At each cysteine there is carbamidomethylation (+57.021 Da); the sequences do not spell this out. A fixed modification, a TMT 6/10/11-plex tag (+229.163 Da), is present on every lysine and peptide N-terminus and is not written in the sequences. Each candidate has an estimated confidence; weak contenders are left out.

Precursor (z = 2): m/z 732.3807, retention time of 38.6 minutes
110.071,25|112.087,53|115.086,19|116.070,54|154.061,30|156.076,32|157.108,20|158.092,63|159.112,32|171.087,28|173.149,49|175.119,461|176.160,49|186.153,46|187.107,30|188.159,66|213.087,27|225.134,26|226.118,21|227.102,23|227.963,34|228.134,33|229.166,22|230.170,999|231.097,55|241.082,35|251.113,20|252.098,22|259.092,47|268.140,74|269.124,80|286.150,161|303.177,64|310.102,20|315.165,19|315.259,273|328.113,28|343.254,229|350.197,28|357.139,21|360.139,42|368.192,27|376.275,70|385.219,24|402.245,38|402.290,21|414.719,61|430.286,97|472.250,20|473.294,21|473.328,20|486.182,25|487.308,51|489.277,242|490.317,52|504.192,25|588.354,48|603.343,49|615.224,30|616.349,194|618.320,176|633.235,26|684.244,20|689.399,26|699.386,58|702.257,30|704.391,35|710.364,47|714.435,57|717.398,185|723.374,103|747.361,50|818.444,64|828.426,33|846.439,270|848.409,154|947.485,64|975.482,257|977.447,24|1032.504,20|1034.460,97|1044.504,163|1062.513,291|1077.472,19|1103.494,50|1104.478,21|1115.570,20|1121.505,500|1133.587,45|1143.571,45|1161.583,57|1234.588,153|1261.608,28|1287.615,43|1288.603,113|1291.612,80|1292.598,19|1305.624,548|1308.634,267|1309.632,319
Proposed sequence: ISGETEESVQR - 99%
Modified residues: only the fixed ones
Molecular formula: C57[13C]4H103N16[15N]O24
Calculated mass: 1462.7466 Da
Precursor mass error: +0.1 ppm
Explained intensity: 66%
From protein: Fragile X messenger ribonucleoprotein 1 homolog (Fmr1, Q9NFU0)
Precursor neutral mass: 1462.747 Da
Residues whose order the peaks leave open: none
What each peak is:
  112.09 Imm-R-NH3
  157.11 y1-H2O+
  158.09 y1-NH3+
  159.11 internal SV-CO
  175.12 y1+
  187.11 internal SV
  213.09 internal ET-H2O
  228.13 internal VQ
  230.17 tag ion
  231.10 internal ET
  241.08 internal EE-H2O
  259.09 internal EE
  286.15 y2-NH3+
  303.18 y2+
  315.17 internal SVQ
  315.26 a1+
  343.25 b1+
  360.14 internal ETE
  385.22 y3-NH3+
  402.25 y3+
  402.29 a2+
  430.29 b2+
  472.25 y4-NH3+
  487.31 b3+
  489.28 y4+
  588.35 a4+
  616.35 b4+
  618.32 y5+
  689.40 a5+
  699.39 b5-H2O+
  717.40 b5+
  723.37 prec-H2O++
  747.36 y6+
  818.44 a6+
  828.43 b6-H2O+
  846.44 b6+
  848.41 y7+
  947.49 a7+
  975.48 b7+
  977.45 y8+
  1044.50 b8-H2O+
  1062.51 b8+
  1103.49 y10-H2O+
  1104.48 y10-NH3+
  1121.51 y10+
  1133.59 a9+
  1143.57 b9-H2O+
  1161.58 b9+

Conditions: The sample originates from Drosophila melanogaster. Conditions of this sample: material: embryos; time: 18-24 h after egg laying; extract: anti-HA immunoprecipitation; mixed conditions: BRWD3-HA IP and Oregon-R control IP, 3 replicates each. Protease used: trypsin. Instrument = Orbitrap Fusion; fragmentation = HCD.